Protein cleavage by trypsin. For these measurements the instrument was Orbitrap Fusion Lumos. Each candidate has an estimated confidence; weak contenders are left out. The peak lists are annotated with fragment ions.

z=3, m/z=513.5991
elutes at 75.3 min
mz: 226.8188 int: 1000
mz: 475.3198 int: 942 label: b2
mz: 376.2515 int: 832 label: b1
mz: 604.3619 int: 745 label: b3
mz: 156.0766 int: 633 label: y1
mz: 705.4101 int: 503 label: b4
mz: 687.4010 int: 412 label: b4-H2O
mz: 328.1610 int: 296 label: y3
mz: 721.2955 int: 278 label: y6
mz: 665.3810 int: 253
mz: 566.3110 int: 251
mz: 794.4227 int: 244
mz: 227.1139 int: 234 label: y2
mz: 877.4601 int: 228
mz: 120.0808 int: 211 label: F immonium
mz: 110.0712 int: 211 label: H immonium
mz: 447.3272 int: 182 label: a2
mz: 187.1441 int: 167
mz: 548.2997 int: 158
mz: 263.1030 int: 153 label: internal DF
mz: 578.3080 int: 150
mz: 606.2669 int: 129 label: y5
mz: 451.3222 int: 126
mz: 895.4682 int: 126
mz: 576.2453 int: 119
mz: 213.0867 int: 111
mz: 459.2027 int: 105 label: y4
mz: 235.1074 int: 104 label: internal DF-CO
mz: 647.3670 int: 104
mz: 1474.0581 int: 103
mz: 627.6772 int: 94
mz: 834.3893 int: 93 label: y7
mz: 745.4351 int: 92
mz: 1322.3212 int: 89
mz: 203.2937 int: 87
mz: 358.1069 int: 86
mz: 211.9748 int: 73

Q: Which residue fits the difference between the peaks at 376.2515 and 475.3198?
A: Gap 99.0683: valine (V), residue mass 99.0684.

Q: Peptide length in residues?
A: Number of residues: 11.

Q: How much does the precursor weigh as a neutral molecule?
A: Evaluating 3 × (m/z − 1.00728) gives 1537.775 Da.

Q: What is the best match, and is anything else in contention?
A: (+304.21)-AVETIDFMTAH
Est. probability: 99%

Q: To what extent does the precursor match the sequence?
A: The error is -1.1 ppm relative to the theoretical m/z of 513.5996.